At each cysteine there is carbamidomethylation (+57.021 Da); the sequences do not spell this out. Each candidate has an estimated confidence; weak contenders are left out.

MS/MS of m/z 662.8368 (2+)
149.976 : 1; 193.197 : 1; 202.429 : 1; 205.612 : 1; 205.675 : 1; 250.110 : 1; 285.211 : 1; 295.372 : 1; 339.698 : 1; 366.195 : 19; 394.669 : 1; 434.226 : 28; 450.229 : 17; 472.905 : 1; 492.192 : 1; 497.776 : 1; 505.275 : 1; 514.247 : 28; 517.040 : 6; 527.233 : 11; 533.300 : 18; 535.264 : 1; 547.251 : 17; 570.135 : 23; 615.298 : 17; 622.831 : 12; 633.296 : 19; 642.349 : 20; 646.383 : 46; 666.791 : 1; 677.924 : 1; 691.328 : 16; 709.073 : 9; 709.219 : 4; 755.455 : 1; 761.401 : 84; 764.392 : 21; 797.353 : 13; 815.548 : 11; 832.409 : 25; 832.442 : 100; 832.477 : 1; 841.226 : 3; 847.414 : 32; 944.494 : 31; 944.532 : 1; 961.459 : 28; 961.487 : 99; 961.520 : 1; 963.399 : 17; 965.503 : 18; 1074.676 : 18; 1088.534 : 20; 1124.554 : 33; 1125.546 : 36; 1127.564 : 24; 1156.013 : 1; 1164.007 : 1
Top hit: SLYEADLVDTAK
Confidence in the match: 99%
Also possible: none in contention
Precursor error: +2.4 ppm | Intensity explained: 43% | Backbone bonds with an ion: 7 of 11 | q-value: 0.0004 | Order not shown by the fragments: S1-L2, D9-K12
Peak annotations: y4 = 434.226, y5 = 533.300, y6 = 646.383, y7 = 761.401, y8 = 832.442, y9 = 961.487, y10 = 1124.554

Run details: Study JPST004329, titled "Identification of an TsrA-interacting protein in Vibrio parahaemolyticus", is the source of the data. The peptides come from proteins digested with trypsin.